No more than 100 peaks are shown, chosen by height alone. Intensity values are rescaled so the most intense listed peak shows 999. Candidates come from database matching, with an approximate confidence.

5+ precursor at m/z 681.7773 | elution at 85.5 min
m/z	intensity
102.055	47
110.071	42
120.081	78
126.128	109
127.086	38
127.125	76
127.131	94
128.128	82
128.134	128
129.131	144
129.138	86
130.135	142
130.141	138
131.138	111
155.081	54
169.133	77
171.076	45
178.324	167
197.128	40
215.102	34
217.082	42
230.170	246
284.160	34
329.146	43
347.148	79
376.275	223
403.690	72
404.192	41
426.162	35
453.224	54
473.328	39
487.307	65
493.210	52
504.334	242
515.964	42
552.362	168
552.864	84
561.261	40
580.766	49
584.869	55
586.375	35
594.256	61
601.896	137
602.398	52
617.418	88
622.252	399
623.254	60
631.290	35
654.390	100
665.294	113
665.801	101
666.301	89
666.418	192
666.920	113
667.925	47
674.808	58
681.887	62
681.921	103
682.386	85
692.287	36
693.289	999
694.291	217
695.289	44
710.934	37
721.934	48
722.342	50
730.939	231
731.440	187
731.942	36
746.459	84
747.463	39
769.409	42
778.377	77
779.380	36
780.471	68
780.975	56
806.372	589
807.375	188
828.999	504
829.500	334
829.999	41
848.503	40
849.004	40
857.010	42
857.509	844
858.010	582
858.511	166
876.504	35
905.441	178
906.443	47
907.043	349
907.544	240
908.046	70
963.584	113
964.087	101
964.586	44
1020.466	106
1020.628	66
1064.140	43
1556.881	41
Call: (+229.16)-GGC(+45.99)EAIVDTGTSLLVGPVEEVK(+229.16)ELQK(+229.16)
Assignment confidence: firm
Other candidates: none found
Elemental formula: C140[13C]12H257N32[15N]3O47S2; Calculated mass: 3403.8551 Da; Precursor mass error: -1.5 ppm; Share of listed intensity explained: 85%; Bond coverage: 19 of 25; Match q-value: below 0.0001; Precursor neutral mass: 3403.850 Da
Peak assignments: 693.289 b5 | 857.509 y11^2+ | 806.372 b6 | 858.010 y11^2+ iso1 | 828.999 y10^2+ | 622.252 b4 | 907.043 y12^2+ | 829.500 y10^2+ iso1 | 230.170 tag ion | 504.334 y2 | 907.544 y12^2+ iso1 | 730.939 y8^2+ | 376.275 y1 | 694.291 b5 iso1 | 666.418 y7^2+ | 807.375 b6 iso1 | 731.440 y8^2+ iso1 | 905.441 b7 | 552.362 y5^2+ | 858.511 y11^2+ iso2 | 129.131 reporter ion | 130.135 reporter ion | 130.141 reporter ion | 601.896 y6^2+ | 128.134 reporter ion | 666.920 y7^2+ iso1 | 665.294 a5 | 963.584 y13^2+ | 131.138 reporter ion | 126.128 reporter ion | 1020.466 b8 | 964.087 y13^2+ iso1 | 127.131 reporter ion | 666.301 a5 iso1 | 617.418 y3 | 129.138 reporter ion | 746.459 y4 | 552.864 y5^2+ iso1 | 128.128 reporter ion | 778.377 a6 | 169.133 int PV-28 | 127.125 reporter ion | 908.046 y12^2+ iso2 | 780.471 y9^2+ | 487.307 y2-17 | 594.256 a4 | 623.254 b4 iso1 | 780.975 y9^2+ iso1 | 155.081 int GP | 602.398 y6^2+ iso1 | 493.210 b3 | 721.934 y8-18^2+ | 906.443 b7 iso1 | 102.055 imm(E) | 964.586 y13^2+ iso2 | 695.289 b5 iso2 | 217.082 int DT | 829.999 y10^2+ iso2 | 849.004 y11-18^2+ iso1 | 848.503 y11-18^2+ | 197.128 int PV | 747.463 y4 iso1 | 127.086 int GP-28 | 779.380 a6 iso1 | 731.942 y8^2+ iso2 | 586.375 int EVK(+229.16) | 215.102 int VD

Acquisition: Sample species: Mus musculus. Tissue proteins extracted, trypsin digested, TMT 10-plex labeled and pooled; acetyl-lysine immunoaffinity enrichment, then TiO2 phosphopeptide enrichment of flow-through; 2D nanoLC-MS/MS on Dionex UltiMate 3000 with Orbitrap Fusion Lumos, MS2 quantification. The sample: strain: C57BL/6J; material: quadriceps muscle; extract: TiO2 phosphopeptide enrichment (acetyl-lysine flow-through); sex: female; mixed groups: young, aged, aged + Corylin, pooled reference. Proteins were proteolysed with trypsin. Spectra from Orbitrap Fusion Lumos.